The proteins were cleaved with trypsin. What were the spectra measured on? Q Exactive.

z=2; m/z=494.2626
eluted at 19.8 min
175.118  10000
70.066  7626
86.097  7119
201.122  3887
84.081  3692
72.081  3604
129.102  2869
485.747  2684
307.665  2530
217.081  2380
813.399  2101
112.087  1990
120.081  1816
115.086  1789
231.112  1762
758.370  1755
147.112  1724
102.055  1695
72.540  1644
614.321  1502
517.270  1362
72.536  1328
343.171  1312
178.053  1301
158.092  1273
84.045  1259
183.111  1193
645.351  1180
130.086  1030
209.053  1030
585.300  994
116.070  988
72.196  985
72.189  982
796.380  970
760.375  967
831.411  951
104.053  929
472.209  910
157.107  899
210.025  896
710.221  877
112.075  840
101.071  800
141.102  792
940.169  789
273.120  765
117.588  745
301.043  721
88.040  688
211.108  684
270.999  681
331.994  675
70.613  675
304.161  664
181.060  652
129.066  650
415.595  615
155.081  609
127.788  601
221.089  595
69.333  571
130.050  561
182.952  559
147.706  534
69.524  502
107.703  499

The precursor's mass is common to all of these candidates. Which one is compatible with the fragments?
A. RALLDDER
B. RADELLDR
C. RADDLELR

Answer: B, RADELLDR. Series b and y, matched ions: 5 for A, 8 for B and 6 for C.

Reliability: 99%
Peak identities: 84.05 -> immonium E-H2O, 86.10 -> immonium L/I, 88.04 -> immonium D, 102.06 -> immonium E, 112.09 -> immonium R-NH3, 157.11 -> y_1-H2O, 158.09 -> y_1-NH3, 175.12 -> y_1, 273.12 -> y_2-NH3, 343.17 -> b_3, 472.21 -> b_4, 485.75 -> precursor-NH3²⁺, 585.30 -> b_5, 645.35 -> y_5, 760.38 -> y_6, 796.38 -> b_7-NH3, 813.40 -> b_7, 831.41 -> y_7